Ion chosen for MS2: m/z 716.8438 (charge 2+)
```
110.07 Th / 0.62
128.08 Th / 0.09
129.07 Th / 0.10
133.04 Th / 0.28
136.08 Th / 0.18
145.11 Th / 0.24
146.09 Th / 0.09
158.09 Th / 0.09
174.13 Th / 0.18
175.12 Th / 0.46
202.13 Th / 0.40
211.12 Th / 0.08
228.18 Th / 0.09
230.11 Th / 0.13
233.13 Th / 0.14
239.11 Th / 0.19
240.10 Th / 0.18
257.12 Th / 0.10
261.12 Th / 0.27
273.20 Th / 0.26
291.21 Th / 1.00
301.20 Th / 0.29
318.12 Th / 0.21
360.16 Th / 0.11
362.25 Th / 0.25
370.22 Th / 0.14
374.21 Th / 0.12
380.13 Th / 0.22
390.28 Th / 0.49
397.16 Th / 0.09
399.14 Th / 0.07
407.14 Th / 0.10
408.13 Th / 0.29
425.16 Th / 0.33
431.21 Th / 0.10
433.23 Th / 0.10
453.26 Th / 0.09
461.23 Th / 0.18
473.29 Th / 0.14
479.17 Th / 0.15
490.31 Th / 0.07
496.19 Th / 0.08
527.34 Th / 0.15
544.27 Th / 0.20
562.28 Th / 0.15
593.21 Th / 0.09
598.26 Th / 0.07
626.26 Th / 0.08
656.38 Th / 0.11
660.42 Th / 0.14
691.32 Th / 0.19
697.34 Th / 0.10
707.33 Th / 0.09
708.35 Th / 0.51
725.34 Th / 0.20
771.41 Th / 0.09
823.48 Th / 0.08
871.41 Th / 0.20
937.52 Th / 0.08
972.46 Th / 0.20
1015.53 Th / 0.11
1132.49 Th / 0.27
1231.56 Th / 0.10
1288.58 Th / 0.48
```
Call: (+144.10)-GVC(+57.02)TYPYIC(+57.02)R
Probability correct: 99%
Modified residues: an iTRAQ 4-plex tag on the N-terminus, carbamidomethylation on C3 and carbamidomethylation on C9 | Molecular formula: C60[13C]3H97N16[15N]O17S2 | Monoisotopic mass: 1431.6761 Da | Backbone bonds with an ion: 6 of 9 | Measured neutral mass: 1431.673 Da
Annotated peaks: C(cam) immonium (133.04) | Y immonium (136.08) | whole tag (145.11) | y_1-NH3 (158.09) | a_1 (174.13) | y_1 (175.12) | b_1 (202.13) | a_2 (273.20) | b_2 (301.20) | y_2-NH3 (318.12) | internal PYI (374.21) | y_3-NH3 (431.21) | a_3 (433.23) | b_3 (461.23) | b_4-H2O (544.27) | b_4 (562.28) | y_5-NH3 (691.32) | a_5 (697.34) | b_5-H2O (707.33) | y_5 (708.35) | b_5 (725.34) | y_6 (871.41) | y_7 (972.46) | y_8 (1132.49) | y_9 (1231.56)

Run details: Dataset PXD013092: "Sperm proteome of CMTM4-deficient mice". The sample material stems from Mus musculus. The sample: material: sperm; itraq mix: Cmtm4 knockout and wild type. Proteolysis was carried out with trypsin. Acquired on Q Exactive.